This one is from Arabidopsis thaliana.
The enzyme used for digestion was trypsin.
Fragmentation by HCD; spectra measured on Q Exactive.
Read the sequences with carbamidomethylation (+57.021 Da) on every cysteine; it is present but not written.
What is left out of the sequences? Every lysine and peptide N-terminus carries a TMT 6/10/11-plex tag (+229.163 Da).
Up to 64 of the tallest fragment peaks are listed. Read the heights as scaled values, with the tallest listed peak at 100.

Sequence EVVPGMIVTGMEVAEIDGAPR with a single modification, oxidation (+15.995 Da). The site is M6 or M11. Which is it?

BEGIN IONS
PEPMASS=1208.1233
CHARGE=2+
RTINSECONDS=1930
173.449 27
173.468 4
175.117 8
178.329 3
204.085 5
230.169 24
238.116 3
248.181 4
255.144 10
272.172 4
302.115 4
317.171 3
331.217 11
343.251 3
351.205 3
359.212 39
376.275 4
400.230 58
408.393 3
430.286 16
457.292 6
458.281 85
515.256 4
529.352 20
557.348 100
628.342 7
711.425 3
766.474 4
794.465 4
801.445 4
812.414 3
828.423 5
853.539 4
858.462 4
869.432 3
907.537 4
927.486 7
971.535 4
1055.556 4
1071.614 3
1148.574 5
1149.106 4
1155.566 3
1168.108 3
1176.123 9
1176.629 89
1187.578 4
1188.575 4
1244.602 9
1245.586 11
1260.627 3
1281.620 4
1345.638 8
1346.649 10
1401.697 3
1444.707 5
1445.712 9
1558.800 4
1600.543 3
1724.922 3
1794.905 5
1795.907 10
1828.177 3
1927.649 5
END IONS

For y12 at 1244.602, y13 at 1345.638 and y14 at 1444.707, M6 gives a match and placement on M11 gives none. The site is M6: EVVPGM[Oxidation]IVTGMEVAEIDGAPR.

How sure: 0.99
Annotated peaks: 175.117 (y1), 272.172 (y2), 400.230 (y4), 515.256 (y5), 628.342 (y6), 828.423 (y8), 927.486 (y9), 1187.578 (y11), 1244.602 (y12), 1345.638 (y13), 1444.707 (y14), 359.212 (b1), 458.281 (b2), 557.348 (b3), 711.425 (b5), 858.462 (b6), 971.535 (b7), 255.144 (y2-NH3), 1794.905 (y18-CH4SO), 794.465 (b6-CH4SO), 331.217 (a1), 430.286 (a2), 529.352 (a3), 1176.123 (parent-CH4SO(2+)), 302.115 (internal PGM[Oxidation]), 230.169 (cleaved tag), 1188.575 (y11+i), 1346.649 (y13+i)